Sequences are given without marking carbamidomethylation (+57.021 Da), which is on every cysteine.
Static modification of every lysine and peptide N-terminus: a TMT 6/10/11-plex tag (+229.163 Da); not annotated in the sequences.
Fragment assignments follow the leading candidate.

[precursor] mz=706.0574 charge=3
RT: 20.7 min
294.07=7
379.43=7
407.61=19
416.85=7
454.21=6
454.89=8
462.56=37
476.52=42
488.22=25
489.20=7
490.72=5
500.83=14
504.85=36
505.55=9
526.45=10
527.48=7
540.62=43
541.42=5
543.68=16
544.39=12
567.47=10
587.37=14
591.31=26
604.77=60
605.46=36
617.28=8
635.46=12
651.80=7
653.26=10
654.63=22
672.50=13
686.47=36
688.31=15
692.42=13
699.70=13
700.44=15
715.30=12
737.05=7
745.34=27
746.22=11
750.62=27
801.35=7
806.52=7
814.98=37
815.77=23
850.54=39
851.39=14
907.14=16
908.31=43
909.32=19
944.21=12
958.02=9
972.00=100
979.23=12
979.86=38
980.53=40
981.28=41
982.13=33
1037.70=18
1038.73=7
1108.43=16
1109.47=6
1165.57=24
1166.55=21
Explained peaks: 488.22 -> y4 | 617.28 -> y5 | 688.31 -> y6 | 745.34 -> y7 | 908.31 -> y8 | 454.89 -> y8^2 | 1108.43 -> y10 | 1165.57 -> y11 | 651.80 -> y12^2 | 587.37 -> b1 | 294.07 -> b1^2 | 700.44 -> b2 | 379.43 -> b3^2 | 476.52 -> b5^2 | 504.85 -> b6^2 | 540.62 -> b7^2 | 604.77 -> b8^2 | 686.47 -> b9^2 | 715.30 -> b10^2 | 750.62 -> b11^2 | 500.83 -> b11^3 | 814.98 -> b12^2 | 850.54 -> b13^2 | 567.47 -> b13^3 | 907.14 -> b14^2 | 972.00 -> b15^2 | 672.50 -> a2 | 489.20 -> y4 M+1 | 746.22 -> y7 M+1 | 909.32 -> y8 M+1 | 1109.47 -> y10 M+1 | 1166.55 -> y11 M+1
Top hit: KIGGHGAEYGAEALER (very high, 99%)
Formula: C87[13C]8H152N24[15N]2O28 | Monoisotopic mass: 2115.1478 Da | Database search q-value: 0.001 | Observed mass: 2115.150 Da | Order taken from the database: none

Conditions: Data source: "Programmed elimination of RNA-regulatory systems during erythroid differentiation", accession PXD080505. The study covers Homo sapiens and Mus musculus. Conditions of this sample: material: sorted blood reticulocytes; method: TMT multiplexed, SPS-MS3 with FAIMS; fraction: BPRP fraction 07. The protein sample was treated with trypsin for digestion. MS2 fragmentation method: CID. Fragment masses are of low resolution, good to about 0.5 m/z.